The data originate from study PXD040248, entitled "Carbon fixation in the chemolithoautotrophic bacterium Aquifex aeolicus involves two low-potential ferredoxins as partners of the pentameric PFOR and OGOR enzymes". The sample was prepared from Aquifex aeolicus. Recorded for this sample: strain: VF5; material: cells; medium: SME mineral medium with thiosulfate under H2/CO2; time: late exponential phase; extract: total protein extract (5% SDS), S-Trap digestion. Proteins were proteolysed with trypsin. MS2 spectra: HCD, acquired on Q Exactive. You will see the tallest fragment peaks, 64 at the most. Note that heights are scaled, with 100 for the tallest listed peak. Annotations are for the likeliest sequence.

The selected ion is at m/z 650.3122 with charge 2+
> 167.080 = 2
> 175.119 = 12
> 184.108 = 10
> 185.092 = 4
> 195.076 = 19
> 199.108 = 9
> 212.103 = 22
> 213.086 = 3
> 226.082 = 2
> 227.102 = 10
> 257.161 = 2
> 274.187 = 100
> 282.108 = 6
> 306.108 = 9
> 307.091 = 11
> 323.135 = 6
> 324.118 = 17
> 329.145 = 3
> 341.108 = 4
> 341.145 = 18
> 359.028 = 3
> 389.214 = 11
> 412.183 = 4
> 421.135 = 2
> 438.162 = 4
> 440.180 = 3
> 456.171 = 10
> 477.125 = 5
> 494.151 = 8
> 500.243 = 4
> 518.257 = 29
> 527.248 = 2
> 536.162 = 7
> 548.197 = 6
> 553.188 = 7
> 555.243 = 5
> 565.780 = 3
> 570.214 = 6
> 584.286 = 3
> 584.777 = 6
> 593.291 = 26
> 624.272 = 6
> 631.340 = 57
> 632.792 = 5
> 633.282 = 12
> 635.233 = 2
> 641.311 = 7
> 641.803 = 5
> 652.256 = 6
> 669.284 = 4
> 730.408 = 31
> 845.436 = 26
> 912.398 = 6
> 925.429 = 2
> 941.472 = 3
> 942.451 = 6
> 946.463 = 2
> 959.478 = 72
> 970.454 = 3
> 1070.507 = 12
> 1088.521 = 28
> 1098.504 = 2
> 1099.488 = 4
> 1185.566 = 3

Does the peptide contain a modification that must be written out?
No reportable modification.

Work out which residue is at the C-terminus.
Arginine (R)

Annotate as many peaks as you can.
175.119: y1 +R
274.187: y2 +V
389.214: y3 +D
518.257: y4 +E
631.340: y5 +I
730.408: y6 +V
845.436: y7 +D
959.478: y8 +N
1088.521: y9 +E
1185.566: y10 +P
593.291: y10^2
212.103: b2 +NP
341.145: b3 +E
570.214: b5 +ND
669.284: b6 +V
257.161: y2-NH3
500.243: y4-H2O
941.472: y8-H2O
942.451: y8-NH3
1070.507: y9-H2O
584.286: y10-H2O^2
584.777: y10-NH3^2
195.076: b2-NH3
323.135: b3-H2O
324.118: b3-NH3
438.162: b4-NH3
553.188: b5-NH3
652.256: b6-NH3
184.108: a2
641.311: parent-H2O^2
641.803: parent-NH3^2
199.108: internal PE-CO
227.102: internal PE
329.145: internal NDV
456.171: internal PEND
555.243: internal PENDV

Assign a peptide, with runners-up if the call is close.
1) NPENDVIEDVR (0.99)

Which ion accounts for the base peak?
The ion y2 accounts for m/z 274.187: the last 2 residues (VR), charge 1+.